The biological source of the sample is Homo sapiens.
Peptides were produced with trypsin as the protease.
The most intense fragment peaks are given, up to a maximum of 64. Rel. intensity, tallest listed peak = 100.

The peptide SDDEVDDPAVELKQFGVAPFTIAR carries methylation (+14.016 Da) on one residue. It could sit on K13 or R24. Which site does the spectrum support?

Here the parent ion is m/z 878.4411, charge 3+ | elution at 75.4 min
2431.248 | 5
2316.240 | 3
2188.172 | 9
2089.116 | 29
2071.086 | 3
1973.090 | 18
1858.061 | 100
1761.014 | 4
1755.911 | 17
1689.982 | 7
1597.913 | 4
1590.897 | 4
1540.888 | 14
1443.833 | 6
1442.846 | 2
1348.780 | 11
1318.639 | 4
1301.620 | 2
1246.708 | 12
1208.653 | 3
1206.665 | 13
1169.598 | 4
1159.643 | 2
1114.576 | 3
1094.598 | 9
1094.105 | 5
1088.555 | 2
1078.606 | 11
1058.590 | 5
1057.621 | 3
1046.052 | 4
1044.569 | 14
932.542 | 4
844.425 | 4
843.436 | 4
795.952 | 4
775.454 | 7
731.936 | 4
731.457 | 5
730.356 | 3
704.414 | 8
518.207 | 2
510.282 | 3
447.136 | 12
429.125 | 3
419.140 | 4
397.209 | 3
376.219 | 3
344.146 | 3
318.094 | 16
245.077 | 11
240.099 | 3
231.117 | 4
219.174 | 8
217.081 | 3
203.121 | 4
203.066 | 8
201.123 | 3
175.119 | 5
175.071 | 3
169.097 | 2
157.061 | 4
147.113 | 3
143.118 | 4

The site is K13, that is, SDDEVDDPAVELK[Methyl]QFGVAPFTIAR. Judged by y6 at 704.414, y10 at 1078.606 and y11 at 1206.665, the fit is to K13 and not to R24.

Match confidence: good, 90%
Annotation:
  169.097 int(PA)
  175.071 a2
  175.119 y1
  203.066 b2
  217.081 int(DE-CO)
  245.077 int(DE)
  318.094 b3
  344.146 int(DEV)
  397.209 int(PAVE)
  419.140 a4
  429.125 b4-H2O
  447.136 b4
  704.414 y6
  775.454 y7
  795.952 y14^2
  1044.569 y19^2
  1078.606 y10
  1094.105 y20^2
  1094.598 y20^2 iso1
  1206.665 y11
  1348.780 y12
  1443.833 y13-H2O
  1590.897 y14
  1689.982 y15
  1761.014 y16
  1858.061 y17
  1973.090 y18
  2071.086 y19-NH3
  2316.240 y21
  2431.248 y22